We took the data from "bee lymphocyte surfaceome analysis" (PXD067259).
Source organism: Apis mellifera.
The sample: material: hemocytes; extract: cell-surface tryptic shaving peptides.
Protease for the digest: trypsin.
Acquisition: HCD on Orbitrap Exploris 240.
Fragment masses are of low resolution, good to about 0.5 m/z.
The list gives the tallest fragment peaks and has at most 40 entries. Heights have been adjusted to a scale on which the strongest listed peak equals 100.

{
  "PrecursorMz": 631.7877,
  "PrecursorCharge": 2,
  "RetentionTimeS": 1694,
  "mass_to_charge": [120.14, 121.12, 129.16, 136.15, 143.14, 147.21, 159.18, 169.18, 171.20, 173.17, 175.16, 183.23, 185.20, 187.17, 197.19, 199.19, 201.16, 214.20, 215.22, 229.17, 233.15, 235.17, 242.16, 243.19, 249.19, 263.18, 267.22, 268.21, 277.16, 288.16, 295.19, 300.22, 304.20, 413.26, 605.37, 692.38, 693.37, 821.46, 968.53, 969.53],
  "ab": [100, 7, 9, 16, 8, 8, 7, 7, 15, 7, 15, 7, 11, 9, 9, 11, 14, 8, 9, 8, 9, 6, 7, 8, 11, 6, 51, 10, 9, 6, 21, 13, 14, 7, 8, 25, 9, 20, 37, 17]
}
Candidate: FFFESATEER
Match confidence: 99%
Mods: none
Formula: C58H79N13O19
Calculated monoisotopic mass: 1261.5615 Da
Explained intensity: 39%
Backbone bonds with an ion: 6 of 9
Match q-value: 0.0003
Protein match: Ferritin (LOC551651, A0A7M7MU23)
Taxon: Apis mellifera
Measured neutral mass: 1261.561 Da
Residues whose order the peaks leave open: A6-E8
Assigned peaks: 175.16 y1 | 267.22 a2 | 277.16 b2-H2O | 295.19 b2 | 304.20 y2 | 605.37 y5 | 692.38 y6 | 693.37 y6 isotope | 821.46 y7 | 968.53 y8 | 969.53 y8 isotope